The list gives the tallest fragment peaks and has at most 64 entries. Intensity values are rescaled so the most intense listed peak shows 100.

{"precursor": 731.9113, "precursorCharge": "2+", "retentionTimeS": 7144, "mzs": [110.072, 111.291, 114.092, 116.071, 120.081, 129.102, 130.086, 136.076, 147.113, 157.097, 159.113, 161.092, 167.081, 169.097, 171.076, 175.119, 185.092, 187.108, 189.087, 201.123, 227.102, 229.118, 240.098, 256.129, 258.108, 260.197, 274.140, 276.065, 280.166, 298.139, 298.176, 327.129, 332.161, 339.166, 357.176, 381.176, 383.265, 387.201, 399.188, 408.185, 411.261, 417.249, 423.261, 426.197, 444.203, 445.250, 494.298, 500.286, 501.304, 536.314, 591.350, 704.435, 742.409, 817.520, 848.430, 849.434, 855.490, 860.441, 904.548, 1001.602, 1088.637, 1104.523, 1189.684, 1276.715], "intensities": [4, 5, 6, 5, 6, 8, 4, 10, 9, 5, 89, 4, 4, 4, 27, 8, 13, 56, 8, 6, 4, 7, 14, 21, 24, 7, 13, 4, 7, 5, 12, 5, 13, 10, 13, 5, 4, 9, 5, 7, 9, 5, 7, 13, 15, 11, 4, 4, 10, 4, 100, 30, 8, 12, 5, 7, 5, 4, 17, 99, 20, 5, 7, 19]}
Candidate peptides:
1. SVSTSPSILPAYLK [secure]
Modified residues: none
Formula: C67H111N15O21
Precursor mass error: +0.1 ppm
Bonds covered: 12 of 13
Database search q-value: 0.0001
Source protein: G protein-regulated inducer of neurite outgrowth 3 (Gprin3, Q8BWS5)
Location: 323-336
Organism: Mus musculus
Measured neutral mass: 1461.808 Da
Stretches of unproven order: S1-V2
Annotation: {"y1-H2O": 129.102, "y1-NH3": 130.086, "imm(Y)": 136.076, "y1": 147.113, "int SP-CO": 157.097, "a2": 159.113, "int ST-CO": 161.092, "int SP-H2O": 167.081, "b2-H2O": 169.097, "int ST-H2O": 171.076, "int SP": 185.092, "b2": 187.108, "int ST": 189.087, "int SI": 201.123, "b3-H2O": 256.129, "y2": 260.197, "b3": 274.140, "int PSI-H2O": 280.166, "int PSI": 298.176, "int PAY": 332.161, "b4-H2O": 357.176, "int PSIL": 411.261, "y3": 423.261, "y4": 494.298, "y9++": 501.304, "y10-NH3++": 536.314, "y5": 591.350, "y6": 704.435, "y7": 817.520, "y8": 904.548, "y9": 1001.602, "y10": 1088.637, "y11": 1189.684, "y12": 1276.715}

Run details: The sample material stems from Mus musculus. Experimental condition: material: whole brain lysate immunoprecipitate; treatment: anti-Gαo IP, GTPγS; dose: 100 µM nucleotide; extract: gel plug in-gel tryptic digest. Digestion was done with trypsin. MS2 spectra: HCD, acquired on Q Exactive Plus.